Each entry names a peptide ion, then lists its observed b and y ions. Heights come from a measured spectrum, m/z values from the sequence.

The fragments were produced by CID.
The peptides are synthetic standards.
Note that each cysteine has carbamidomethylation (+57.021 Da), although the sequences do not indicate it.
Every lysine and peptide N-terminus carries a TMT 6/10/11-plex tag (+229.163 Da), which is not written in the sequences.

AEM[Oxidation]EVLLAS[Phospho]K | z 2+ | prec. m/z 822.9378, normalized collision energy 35
301.207:8[b1] 376.276:61[y1] 430.250:17[b2]
470.278:3[y6^2] 543.274:18[y2] 577.285:21[b3]
608.317:5[y8^2] 614.311:17[y3] 672.838:5[y9^2]
706.328:22[b4] 727.395:57[y4] 805.396:100[b5]
840.479:14[y5] 918.480:34[b6] 939.548:23[y6]
1031.564:26[b7] 1068.590:2[y7] 1102.602:36[b8]
1215.626:10[y8] 1269.600:7[b9]

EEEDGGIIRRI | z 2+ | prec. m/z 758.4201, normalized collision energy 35
359.213:5[b1] 488.255:7[b2] 579.317:7[y10^2]
614.822:2[b9^2] 617.298:9[b3] 670.472:5[y5]
692.873:100[b10^2] 732.325:81[b4] 784.515:56[y7]
899.542:5[y8] 1072.536:2[b8] 1228.637:2[b9]

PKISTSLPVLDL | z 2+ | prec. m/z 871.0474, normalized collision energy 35
360.213:2[y3] 459.281:1[y4] 536.842:12[b6^2]
556.334:12[y5] 593.384:37[b7^2] 641.910:9[b8^2]
669.418:4[y6] 684.481:4[b2] 691.445:58[b9^2]
707.940:1[y11^2] 747.987:45[b10^2] 756.450:9[y7]
797.565:7[b3] 805.500:100[b11^2] 884.597:1[b4]
944.530:1[y9] 985.645:2[b5] 1057.614:1[y10]
1072.677:6[b6] 1185.761:28[b7] 1282.813:1[b8]
1381.882:3[b9]

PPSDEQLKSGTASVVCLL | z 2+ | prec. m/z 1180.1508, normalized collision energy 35
504.285:1[y4] 511.308:1[b3] 626.335:30[b4]
690.385:2[y6] 720.909:9[b9^2] 749.419:3[b10^2]
755.377:8[b5] 799.943:14[b11^2] 802.966:2[y13^2]
835.462:27[b12^2] 862.470:2[y8] 867.487:2[y14^2]
878.978:72[b13^2] 883.436:8[b6] 919.492:55[y9]
925.001:2[y15^2] 928.512:71[b14^2] 968.517:2[y16^2]
978.046:100[b15^2] 996.520:10[b7] 1006.524:4[y10]
1017.043:6[y17^2] 1058.061:78[b16^2] 1114.604:68[b17^2]
1353.778:13[b8] 1363.782:6[y11] 1440.810:4[b9]
1476.866:2[y12] 1497.831:1[b10] 1598.879:3[b11]
1604.924:7[y13] 1669.916:5[b12] 1733.967:13[y14]
1848.994:2[y15] 1856.017:3[b14] 1955.085:1[b15]

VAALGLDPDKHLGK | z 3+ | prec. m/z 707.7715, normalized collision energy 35
329.239:2[b1] 376.276:1[y1] 400.276:2[b2]
433.297:3[y2] 471.313:4[b3] 520.853:25[y5^2]
546.381:3[y3] 584.397:4[b4] 626.893:100[y7^2]
641.418:2[b5] 683.440:2[y4] 684.406:2[y8^2]
719.937:1[b10^2] 754.502:2[b6] 769.459:4[y10^2]
788.467:3[b11^2] 826.001:2[y11^2] 845.009:1[b12^2]
861.519:3[y12^2] 869.529:39[b7] 897.038:4[y13^2]
1081.609:6[b9]

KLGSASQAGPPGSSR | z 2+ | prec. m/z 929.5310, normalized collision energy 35
349.183:1[y3] 406.204:2[y4] 503.257:7[y5]
551.268:2[y12^2] 565.850:11[b7^2] 579.779:2[y13^2]
587.428:100[b1] 600.310:31[y6] 601.369:16[b8^2]
629.880:37[b9^2] 657.331:39[y7] 678.406:9[b10^2]
700.512:28[b2] 726.932:4[b11^2] 728.369:30[y8]
755.443:11[b12^2] 757.534:17[b3] 798.959:11[b13^2]
842.475:19[b14^2] 844.566:23[b4] 856.427:11[y9]
943.459:20[y10] 1002.635:18[b6] 1014.496:20[y11]
1101.528:18[y12] 1130.693:54[b7] 1158.550:72[y13]
1201.730:65[b8] 1258.752:87[b9] 1271.634:96[y14]
1355.805:6[b10] 1452.858:3[b11] 1509.879:3[b12]
1596.911:2[b13] 1683.943:20[b14]